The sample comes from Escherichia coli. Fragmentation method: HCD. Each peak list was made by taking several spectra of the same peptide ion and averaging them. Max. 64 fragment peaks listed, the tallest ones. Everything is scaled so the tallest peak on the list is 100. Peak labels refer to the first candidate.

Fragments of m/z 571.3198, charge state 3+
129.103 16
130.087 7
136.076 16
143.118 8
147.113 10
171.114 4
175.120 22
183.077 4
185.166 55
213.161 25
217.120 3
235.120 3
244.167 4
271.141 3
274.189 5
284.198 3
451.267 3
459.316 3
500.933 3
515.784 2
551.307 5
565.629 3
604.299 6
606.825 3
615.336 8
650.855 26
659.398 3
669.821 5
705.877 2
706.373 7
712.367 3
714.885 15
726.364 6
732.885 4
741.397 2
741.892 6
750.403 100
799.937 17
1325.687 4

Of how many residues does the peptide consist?
15 amino acid residues.

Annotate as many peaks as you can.
ion	m/z
y1	175.120
y3	459.316
y5	659.398
y7++	451.267
y8++	515.784
y9++	551.307
y10++	615.336
y11++	650.855
y12++	714.885
y13++	750.403
y14++	799.937
b2	213.161
b3	284.198
y10-NH3++	606.825
y12-H2O++	705.877
y12-NH3++	706.373
y13-H2O++	741.397
y13-NH3++	741.892
a2	185.166
internal-VA-CO	143.118
internal-VA	171.114
internal-AQA	271.141

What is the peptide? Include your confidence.
- IVAQAQAEIEAERKR	secure